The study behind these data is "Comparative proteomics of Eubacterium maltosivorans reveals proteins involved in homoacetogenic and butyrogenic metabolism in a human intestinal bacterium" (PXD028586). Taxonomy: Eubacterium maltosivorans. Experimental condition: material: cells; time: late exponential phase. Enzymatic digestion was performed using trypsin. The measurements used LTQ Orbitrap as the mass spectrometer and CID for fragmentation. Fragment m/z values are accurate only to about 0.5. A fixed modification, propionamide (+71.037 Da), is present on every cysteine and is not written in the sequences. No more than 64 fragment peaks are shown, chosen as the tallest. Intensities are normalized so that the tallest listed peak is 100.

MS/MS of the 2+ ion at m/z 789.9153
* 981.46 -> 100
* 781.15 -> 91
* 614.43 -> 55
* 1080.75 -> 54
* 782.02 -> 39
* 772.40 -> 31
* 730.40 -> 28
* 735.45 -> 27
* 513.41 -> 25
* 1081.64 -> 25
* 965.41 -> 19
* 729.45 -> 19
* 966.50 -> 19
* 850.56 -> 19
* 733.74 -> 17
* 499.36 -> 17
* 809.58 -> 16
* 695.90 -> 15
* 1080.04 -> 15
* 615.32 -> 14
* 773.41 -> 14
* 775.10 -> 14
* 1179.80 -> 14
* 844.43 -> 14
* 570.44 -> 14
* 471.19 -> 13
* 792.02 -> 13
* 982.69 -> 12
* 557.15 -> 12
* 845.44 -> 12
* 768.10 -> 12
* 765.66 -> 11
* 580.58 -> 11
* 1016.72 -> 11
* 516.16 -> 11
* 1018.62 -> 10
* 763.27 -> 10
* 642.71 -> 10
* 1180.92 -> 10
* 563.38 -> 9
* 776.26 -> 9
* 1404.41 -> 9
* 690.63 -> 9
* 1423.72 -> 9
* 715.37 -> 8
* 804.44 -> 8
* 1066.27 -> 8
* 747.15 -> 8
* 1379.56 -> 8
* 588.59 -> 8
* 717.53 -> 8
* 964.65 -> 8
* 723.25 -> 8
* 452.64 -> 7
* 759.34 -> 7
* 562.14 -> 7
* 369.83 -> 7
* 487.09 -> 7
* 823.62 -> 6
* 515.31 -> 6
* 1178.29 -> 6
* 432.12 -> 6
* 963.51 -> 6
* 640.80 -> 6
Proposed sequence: IGQTVVHDDTPQIR (confident)
Chemical formula: C67H111N21O23 | Precursor mass error: -0.1 ppm | Bonds covered: 9 of 13 | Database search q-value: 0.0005 | Species: Eubacterium maltosivorans
Peaks accounted for:
* 981.46 -> 100 <y8>
* 781.15 -> 91 <p-18^2>
* 614.43 -> 55 <y5>
* 1080.75 -> 54 <y9>
* 782.02 -> 39 <?>
* 772.40 -> 31 <?>
* 730.40 -> 28 <?>
* 735.45 -> 27 <b7>
* 513.41 -> 25 <y4>
* 1081.64 -> 25 <y9+i>
* 965.41 -> 19 <b9>
* 729.45 -> 19 <y6>
* 966.50 -> 19 <?>
* 850.56 -> 19 <b8>
* 733.74 -> 17 <y13^2>
* 499.36 -> 17 <b5>
* 809.58 -> 16 <?>
* 695.90 -> 15 <?>
* 1080.04 -> 15 <?>
* 615.32 -> 14 <y5+i>
* 773.41 -> 14 <?>
* 775.10 -> 14 <?>
* 1179.80 -> 14 <y10>
* 844.43 -> 14 <y7>
* 570.44 -> 14 <a6>
* 471.19 -> 13 <?>
* 792.02 -> 13 <?>
* 982.69 -> 12 <?>
* 557.15 -> 12 <?>
* 845.44 -> 12 <?>
* 768.10 -> 12 <?>
* 765.66 -> 11 <?>
* 580.58 -> 11 <b6-18>
* 1016.72 -> 11 <?>
* 516.16 -> 11 <?>
* 1018.62 -> 10 <?>
* 763.27 -> 10 <?>
* 642.71 -> 10 <?>
* 1180.92 -> 10 <y10+i>
* 563.38 -> 9 <?>
* 776.26 -> 9 <?>
* 1404.41 -> 9 <?>
* 690.63 -> 9 <?>
* 1423.72 -> 9 <?>
* 715.37 -> 8 <?>
* 804.44 -> 8 <?>
* 1066.27 -> 8 <?>
* 747.15 -> 8 <?>
* 1379.56 -> 8 <?>
* 588.59 -> 8 <?>
* 717.53 -> 8 <b7-18>
* 964.65 -> 8 <y8-17>
* 723.25 -> 8 <?>
* 452.64 -> 7 <?>
* 759.34 -> 7 <?>
* 562.14 -> 7 <?>
* 369.83 -> 7 <?>
* 487.09 -> 7 <?>
* 823.62 -> 6 <?>
* 515.31 -> 6 <?>
* 1178.29 -> 6 <?>
* 432.12 -> 6 <?>
* 963.51 -> 6 <y8-18>
* 640.80 -> 6 <y11^2>